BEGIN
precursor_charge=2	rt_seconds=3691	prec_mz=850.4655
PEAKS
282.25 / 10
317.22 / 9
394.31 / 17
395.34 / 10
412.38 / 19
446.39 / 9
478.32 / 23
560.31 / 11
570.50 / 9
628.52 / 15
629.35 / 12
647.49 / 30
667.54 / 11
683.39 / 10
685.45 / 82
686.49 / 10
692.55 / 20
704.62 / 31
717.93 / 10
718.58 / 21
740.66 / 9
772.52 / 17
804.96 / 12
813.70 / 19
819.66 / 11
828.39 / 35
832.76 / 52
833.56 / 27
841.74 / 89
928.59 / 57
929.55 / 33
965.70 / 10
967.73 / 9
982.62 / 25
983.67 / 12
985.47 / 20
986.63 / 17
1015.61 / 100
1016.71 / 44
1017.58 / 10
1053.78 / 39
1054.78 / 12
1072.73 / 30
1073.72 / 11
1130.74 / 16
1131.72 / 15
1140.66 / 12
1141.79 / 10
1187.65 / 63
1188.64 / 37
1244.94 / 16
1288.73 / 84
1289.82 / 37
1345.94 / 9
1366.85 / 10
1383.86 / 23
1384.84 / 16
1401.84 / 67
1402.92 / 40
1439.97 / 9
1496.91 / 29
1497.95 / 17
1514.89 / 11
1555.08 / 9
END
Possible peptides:
  [Carbamidomethyl]-KLLTGDSPLASNELGK (confidence 0.70)
  K[Carbamidomethyl]LLTGDSPLASNELGK (confidence 0.20)
The fragments leave the site open.
Protein: Protein/nucleic acid deglycase HchA (hchA, A6QEK3)
Location: 264-279
Measured neutral mass: 1698.916 Da
Peak annotations (best match): 282.25 [b(2)-NH3+], 317.22 [y(3)+], 394.31 [b(3)-H2O+], 412.38 [b(3)+], 446.39 [y(4)+], 560.31 [y(5)+], 570.50 [b(5)+], 647.49 [y(6)+], 667.54 [b(6)-H2O+], 685.45 [b(6)+], 686.49 [b(6)+ M+1], 692.55 [b(13)++ or y(14)-H2O++], 718.58 [y(7)+], 772.52 [b(7)+], 841.74 [precursor-H2O++], 928.59 [y(9)+], 929.55 [y(9)+ M+1], 965.70 [b(9)-NH3+], 982.62 [b(9)+], 983.67 [b(9)+ M+1], 1015.61 [y(10)+], 1016.71 [y(10)+ M+1], 1053.78 [b(10)+], 1054.78 [b(10)+ M+1], 1130.74 [y(11)+], 1140.66 [b(11)+], 1141.79 [b(11)+ M+1], 1187.65 [y(12)+], 1188.64 [y(12)+ M+1], 1288.73 [y(13)+], 1289.82 [y(13)+ M+1], 1366.85 [b(13)-NH3+], 1383.86 [b(13)+], 1384.84 [b(13)+ M+1], 1401.84 [y(14)+], 1402.92 [y(14)+ M+1], 1496.91 [b(14)+], 1497.95 [b(14)+ M+1], 1514.89 [y(15)+]

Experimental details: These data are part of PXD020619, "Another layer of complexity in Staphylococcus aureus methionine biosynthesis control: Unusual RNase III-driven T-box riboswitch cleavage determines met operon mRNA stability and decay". The specimen is from Staphylococcus aureus subsp. aureus str. Newman. Experimental condition: strain: Newman; material: cells; medium: chemically defined medium without methionine; treatment: methionine addition after methionine deprivation; dose: 10 mM methionine; time: 240 min after methionine addition; method: Orbitrap Elite, label-free. Protein digestion was performed with trypsin. The experiment used CID for fragmentation. Fragment m/z values are accurate only to about 0.5.